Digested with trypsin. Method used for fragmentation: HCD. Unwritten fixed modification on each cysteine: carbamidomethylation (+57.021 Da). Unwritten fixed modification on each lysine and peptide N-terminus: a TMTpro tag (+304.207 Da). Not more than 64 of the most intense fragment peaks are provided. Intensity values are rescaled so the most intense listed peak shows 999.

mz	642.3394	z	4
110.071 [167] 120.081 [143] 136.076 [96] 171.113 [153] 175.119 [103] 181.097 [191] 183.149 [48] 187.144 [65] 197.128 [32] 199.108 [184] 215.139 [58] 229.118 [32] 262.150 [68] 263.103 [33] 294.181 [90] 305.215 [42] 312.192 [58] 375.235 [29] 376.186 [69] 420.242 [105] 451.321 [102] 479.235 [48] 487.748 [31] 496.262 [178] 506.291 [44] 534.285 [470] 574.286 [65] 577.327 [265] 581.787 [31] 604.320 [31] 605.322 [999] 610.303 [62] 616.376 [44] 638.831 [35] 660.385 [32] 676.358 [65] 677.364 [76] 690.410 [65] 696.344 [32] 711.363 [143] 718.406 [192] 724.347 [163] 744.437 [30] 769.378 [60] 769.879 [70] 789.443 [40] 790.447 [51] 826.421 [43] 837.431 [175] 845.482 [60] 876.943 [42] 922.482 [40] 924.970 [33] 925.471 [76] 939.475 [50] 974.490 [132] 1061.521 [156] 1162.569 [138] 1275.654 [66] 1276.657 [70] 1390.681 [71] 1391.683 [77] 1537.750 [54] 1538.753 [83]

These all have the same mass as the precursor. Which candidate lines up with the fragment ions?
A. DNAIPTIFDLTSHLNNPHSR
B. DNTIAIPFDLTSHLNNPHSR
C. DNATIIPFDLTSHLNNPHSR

A fits best.

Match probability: 99%
Peaks accounted for: 175.119: y1, 262.150: y2, 496.262: y4, 610.303: y5, 724.347: y6, 837.431: y7, 974.490: y8, 487.748: y8^2, 1061.521: y9, 1162.569: y10, 581.787: y10^2, 1275.654: y11, 1390.681: y12, 1537.750: y13, 769.378: y13^2, 924.970: y16^2, 420.242: b1, 534.285: b2, 605.322: b3, 718.406: b4, 479.235: y4-NH3, 506.291: a2, 577.327: a3, 690.410: a4, 171.113: int. PT-CO, 181.097: int. PT-H2O, 187.144: int. TI-CO, 197.128: int. TI-H2O, 199.108: int. PT, 215.139: int. TI, 229.118: int. DL, 263.103: int. FD, 294.181: int. IPT-H2O, 312.192: int. IPT, 376.186: int. IFD, 574.286: int. PTIFD, 110.071: imm(H), 120.081: imm(F), 305.215: tag ion, 769.879: y13^2 M+1, 1276.657: y11 M+1, 1391.683: y12 M+1, 1538.753: y13 M+1